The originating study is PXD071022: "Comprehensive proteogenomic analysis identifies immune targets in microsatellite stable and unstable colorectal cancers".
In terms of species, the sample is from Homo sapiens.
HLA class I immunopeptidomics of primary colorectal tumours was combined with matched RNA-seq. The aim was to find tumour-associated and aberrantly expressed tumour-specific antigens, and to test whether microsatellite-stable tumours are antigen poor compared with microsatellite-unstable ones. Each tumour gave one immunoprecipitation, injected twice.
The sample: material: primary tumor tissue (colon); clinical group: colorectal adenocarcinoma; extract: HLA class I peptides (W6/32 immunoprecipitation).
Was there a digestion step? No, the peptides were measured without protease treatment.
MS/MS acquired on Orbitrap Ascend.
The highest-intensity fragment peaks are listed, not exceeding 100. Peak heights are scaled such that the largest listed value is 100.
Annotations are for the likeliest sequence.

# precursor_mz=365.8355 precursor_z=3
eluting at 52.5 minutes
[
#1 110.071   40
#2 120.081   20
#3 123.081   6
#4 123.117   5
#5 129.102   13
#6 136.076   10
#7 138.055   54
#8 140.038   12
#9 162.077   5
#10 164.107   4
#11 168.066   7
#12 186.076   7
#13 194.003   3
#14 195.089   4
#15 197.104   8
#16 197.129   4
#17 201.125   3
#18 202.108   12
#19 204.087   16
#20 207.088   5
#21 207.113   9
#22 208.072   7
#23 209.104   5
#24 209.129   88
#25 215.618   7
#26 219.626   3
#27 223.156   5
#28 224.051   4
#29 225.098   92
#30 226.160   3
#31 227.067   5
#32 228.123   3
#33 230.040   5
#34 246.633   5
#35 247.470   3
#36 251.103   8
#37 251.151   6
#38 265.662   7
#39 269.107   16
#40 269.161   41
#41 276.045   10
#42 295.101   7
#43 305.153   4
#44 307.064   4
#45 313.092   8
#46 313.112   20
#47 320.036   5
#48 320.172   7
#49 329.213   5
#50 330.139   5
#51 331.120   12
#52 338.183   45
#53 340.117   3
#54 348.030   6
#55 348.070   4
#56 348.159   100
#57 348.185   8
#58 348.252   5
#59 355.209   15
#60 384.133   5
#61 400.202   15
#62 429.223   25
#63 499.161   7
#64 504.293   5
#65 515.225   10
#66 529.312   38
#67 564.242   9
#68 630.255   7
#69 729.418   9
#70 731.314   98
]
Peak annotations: 269.161 = y2 +HL; 400.202 = y3 +M; 515.225 = y4 +D; 630.255 = y5 +D; 225.098 = b2 +SH; 338.183 = b3 +I; 251.151 = y2-H2O; 207.088 = b2-H2O; 320.172 = b3-H2O; 564.242 = b5-NH3; 197.104 = a2; 384.133 = internal DMH; 499.161 = internal DDMH; 110.071 = imm. H
Shortlist: {"SHIQDDMHL": "99%"}
Modifications: none
Elemental formula: C45H70N14O16S
Mass error: +2.9 ppm
Explained intensity: 28%
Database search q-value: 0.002
From protein: Fanconi anemia group D2 protein (FANCD2, Q9BXW9)
Position in protein: 549-557
Order taken from the database: S1-H2, H8-L9